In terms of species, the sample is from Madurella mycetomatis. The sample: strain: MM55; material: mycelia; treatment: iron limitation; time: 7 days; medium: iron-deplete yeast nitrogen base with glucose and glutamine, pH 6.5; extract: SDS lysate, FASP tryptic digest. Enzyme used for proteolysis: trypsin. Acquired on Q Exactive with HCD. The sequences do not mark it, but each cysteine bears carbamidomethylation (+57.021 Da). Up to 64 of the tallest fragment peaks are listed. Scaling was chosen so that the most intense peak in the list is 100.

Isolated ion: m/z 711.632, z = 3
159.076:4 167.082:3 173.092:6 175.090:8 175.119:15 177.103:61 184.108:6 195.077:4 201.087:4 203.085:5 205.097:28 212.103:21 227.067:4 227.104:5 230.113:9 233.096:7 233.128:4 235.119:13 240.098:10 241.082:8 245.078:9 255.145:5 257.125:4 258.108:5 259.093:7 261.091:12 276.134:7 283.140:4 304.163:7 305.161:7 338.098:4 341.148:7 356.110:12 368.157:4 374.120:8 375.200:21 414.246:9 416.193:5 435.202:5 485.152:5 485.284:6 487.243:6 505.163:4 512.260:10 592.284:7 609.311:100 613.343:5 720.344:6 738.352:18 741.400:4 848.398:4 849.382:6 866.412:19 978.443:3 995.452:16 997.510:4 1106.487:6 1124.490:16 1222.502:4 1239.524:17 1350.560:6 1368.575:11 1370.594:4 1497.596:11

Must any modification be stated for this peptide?
No, nothing to report.

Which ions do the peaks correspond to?
y1 +R (175.119), y2 +E (304.163), y3 +A (375.200), y4 +H (512.260), y5 +P (609.311), y5²⁺ (305.161), y6 +E (738.352), y7 +Q (866.412), y8 +E (995.452), y9 +E (1124.490), y10 +D (1239.524), y11 +E (1368.575), y12 +E (1497.596), b2 +GF (205.097), b3 +A (276.134), y5-NH3 (592.284), y6-H2O (720.344), y7-H2O (848.398), y7-NH3 (849.382), y9-H2O (1106.487), y10-NH3 (1222.502), y11-H2O (1350.560), b5-H2O (416.193), a2 (177.103), int(GT) (159.076), int(TA) (173.092), int(AM-CO) (175.090), int(AE) (201.087), int(AM) (203.085), int(AGT-H2O) (212.103), int(ED-H2O) (227.067), int(EP) (227.104), int(AGT) (230.113), int(ME-CO) (233.096), int(PH) (235.119), int(EQ-H2O) (240.098), int(EE-H2O) (241.082), int(ED) (245.078), int(EQ) (258.108), int(EE) (259.093), int(ME) (261.091), int(EED-H2O) (356.110), int(EED) (374.120), int(EPHA) (435.202), int(MEED) (505.163)

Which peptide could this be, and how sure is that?
1. GFAGTAMEEDEEQEPHAER, 0.99

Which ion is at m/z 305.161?
The m/z 305.161 peak is y5²⁺, meaning the last 5 residues (PHAER), charge 2+.

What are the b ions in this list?
b2 and b3.

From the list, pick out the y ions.
y1, y2, y3, y4, y5, y6, y7, y8, y9, y10, y11 and y12.